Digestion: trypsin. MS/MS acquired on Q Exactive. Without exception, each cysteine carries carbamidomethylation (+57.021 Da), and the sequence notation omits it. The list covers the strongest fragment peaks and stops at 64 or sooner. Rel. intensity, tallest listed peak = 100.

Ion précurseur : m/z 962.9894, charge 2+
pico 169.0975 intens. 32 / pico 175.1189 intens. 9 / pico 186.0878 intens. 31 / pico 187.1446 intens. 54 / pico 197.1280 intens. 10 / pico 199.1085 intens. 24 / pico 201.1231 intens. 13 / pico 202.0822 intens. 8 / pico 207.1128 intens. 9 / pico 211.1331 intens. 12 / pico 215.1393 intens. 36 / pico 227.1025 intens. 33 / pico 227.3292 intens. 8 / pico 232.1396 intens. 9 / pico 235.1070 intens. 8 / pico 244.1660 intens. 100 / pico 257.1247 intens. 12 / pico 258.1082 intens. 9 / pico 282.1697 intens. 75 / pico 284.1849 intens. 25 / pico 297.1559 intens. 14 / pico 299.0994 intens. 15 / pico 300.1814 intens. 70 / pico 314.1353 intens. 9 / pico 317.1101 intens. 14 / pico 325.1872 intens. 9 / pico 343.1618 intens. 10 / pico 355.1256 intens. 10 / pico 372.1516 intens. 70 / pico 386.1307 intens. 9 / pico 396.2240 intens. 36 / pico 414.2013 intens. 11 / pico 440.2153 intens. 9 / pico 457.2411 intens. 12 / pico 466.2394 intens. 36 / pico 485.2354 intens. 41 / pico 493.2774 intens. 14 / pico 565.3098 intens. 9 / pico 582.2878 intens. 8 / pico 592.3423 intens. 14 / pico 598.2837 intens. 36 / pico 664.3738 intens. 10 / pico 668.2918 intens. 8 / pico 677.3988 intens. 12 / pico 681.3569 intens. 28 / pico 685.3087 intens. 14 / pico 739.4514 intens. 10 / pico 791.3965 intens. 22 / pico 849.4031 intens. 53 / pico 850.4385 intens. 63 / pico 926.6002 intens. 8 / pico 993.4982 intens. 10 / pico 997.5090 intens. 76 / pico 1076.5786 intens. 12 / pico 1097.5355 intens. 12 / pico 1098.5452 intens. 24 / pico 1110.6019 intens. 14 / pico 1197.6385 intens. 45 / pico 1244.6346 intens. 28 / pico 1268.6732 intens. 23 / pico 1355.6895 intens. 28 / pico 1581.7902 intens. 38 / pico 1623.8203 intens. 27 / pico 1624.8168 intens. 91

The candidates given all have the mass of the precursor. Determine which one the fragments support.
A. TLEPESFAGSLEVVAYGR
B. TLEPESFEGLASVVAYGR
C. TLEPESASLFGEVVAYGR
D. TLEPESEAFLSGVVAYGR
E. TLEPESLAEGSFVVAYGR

TLEPESASLFGEVVAYGR, labeled C. Matching the b and y ions to the spectrum gives 10 for A, 10 for B, 14 for C, 10 for D and 10 for E.

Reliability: near certain
Annotated peaks: 175.1189: y1; 187.1446: a2; 197.1280: b2-18; 215.1393: b2; 232.1396: y2; 314.1353: int PES; 466.2394: y4; 565.3098: y5; 664.3738: y6; 791.3965: y15^2+; 850.4385: y8; 997.5090: y9; 1110.6019: y10; 1197.6385: y11; 1268.6732: y12; 1355.6895: y13; 1581.7902: y15